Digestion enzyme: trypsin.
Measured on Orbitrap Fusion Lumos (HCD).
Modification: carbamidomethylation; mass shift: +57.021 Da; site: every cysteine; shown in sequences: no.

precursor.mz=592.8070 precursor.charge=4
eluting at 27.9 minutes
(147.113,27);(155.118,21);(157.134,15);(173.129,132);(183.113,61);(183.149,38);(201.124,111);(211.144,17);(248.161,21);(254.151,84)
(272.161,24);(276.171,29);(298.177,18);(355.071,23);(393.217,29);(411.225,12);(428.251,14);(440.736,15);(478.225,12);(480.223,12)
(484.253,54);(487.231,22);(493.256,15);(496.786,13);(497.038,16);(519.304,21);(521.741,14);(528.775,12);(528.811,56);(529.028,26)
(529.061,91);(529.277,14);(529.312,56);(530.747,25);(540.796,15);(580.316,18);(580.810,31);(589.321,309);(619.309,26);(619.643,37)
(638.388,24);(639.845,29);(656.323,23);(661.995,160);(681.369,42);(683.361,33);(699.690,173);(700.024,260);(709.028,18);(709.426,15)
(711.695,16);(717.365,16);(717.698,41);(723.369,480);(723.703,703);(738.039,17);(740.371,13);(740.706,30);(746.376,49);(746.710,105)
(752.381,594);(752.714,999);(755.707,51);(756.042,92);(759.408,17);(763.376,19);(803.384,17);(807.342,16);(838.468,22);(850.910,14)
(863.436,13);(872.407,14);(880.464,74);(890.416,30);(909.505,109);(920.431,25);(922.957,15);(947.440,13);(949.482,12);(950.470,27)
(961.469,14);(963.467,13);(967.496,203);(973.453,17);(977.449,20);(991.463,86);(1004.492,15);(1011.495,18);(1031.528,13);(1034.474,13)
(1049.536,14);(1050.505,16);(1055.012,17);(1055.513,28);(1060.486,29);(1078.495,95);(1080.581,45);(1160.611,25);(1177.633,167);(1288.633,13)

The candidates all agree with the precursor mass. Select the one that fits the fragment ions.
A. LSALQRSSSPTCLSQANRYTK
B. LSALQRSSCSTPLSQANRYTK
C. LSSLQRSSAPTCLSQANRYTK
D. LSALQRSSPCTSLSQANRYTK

B, peptide LSALQRSSCSTPLSQANRYTK.

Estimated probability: 99%
What each peak is:
y1	147.113
a2	173.129
b2-H2O	183.113
PL-CO internal	183.149
b2	201.124
PL internal	211.144
y2	248.161
b3-H2O	254.151
b3	272.161
PLS internal	298.177
y10+++	393.217
y3	411.225
y7++	440.736
y8++	484.253
y9++	540.796
y10-H2O++	580.316
y10-NH3++	580.810
y10++	589.321
y16+++	619.309
y16+++ isotope	619.643
y11++	639.845
y17+++	661.995
y5	681.369
y12++	683.361
y18+++	699.690
y18+++ isotope	700.024
y19+++	723.369
y19+++ isotope	723.703
y20+++	752.381
y20+++ isotope	752.714
y13++	763.376
y7-NH3	863.436
y7	880.464
y8-H2O	949.482
y8-NH3	950.470
y8	967.496
y9	1080.581
y10-NH3	1160.611
y10	1177.633
b12	1288.633